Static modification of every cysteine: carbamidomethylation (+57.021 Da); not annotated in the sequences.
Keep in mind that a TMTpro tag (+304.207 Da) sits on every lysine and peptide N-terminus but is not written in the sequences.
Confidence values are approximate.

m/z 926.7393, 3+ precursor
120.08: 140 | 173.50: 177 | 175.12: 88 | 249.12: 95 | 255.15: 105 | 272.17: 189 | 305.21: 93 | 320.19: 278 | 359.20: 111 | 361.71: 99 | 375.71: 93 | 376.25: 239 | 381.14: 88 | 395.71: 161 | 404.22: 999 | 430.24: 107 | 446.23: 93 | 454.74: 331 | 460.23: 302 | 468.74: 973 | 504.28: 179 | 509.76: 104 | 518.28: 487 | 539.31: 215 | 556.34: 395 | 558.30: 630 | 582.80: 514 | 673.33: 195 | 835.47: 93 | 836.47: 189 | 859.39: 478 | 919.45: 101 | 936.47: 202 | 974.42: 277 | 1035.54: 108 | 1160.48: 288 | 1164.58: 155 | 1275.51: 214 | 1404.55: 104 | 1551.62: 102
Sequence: AYM(+15.99)QGEVEFEDGENGEDGAASPR [0.90]
Elemental formula: C109[13C]7H173N29[15N]2O46S; Monoisotopic mass: 2777.2047 Da; Mass error: -3.1 ppm; Intensity explained: 31%; Cleavages seen: 9 of 22; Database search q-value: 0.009; Protein's organism: Rattus norvegicus; Measured neutral mass: 2777.196 Da; Residues whose order the peaks leave open: M3-N14, G15-E16, G18-A19
Ion assignments:
120.08,F immonium
175.12,y1
255.15,y2-NH3
272.17,y2
305.21,intact tag
359.20,y3
376.25,b1
430.24,y4
539.31,b2
558.30,y6
673.33,y7
859.39,y9
936.47,b6-CH4SO
1035.54,b7-CH4SO
1164.58,b8-CH4SO

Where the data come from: Biological source: Rattus norvegicus. Cleaved with trypsin. The instrument in this experiment was Orbitrap Fusion; ions were fragmented by HCD.